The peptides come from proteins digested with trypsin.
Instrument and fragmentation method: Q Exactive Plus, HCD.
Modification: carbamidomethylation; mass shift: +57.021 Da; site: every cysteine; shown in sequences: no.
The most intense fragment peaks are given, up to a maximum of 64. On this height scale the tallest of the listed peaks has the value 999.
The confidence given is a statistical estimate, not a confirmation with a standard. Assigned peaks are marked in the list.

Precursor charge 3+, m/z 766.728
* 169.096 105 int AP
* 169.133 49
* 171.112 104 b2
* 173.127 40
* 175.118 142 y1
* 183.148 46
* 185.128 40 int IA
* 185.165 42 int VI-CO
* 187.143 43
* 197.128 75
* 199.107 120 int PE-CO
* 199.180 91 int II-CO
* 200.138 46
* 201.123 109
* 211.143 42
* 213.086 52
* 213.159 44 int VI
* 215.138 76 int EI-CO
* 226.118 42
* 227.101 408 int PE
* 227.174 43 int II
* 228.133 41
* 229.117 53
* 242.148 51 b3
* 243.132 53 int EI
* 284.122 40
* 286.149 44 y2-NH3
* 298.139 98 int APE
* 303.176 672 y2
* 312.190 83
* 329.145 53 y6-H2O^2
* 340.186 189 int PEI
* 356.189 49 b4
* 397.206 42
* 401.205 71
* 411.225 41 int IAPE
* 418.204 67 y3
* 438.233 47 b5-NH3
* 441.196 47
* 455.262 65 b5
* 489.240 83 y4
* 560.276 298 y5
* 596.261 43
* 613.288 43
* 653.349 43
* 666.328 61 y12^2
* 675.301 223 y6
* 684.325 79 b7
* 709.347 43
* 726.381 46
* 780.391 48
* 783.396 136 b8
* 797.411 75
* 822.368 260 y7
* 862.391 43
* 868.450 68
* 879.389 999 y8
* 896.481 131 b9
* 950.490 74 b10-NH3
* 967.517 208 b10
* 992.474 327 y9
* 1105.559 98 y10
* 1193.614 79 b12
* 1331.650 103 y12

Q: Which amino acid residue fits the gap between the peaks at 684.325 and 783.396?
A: gap=99.071; residue=valine (V); residue mass=99.068

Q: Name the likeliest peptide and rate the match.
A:
1. AVANVNDVIAPEIIGFDAADQR - 99%

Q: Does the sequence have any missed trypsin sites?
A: Missed cleavages: none.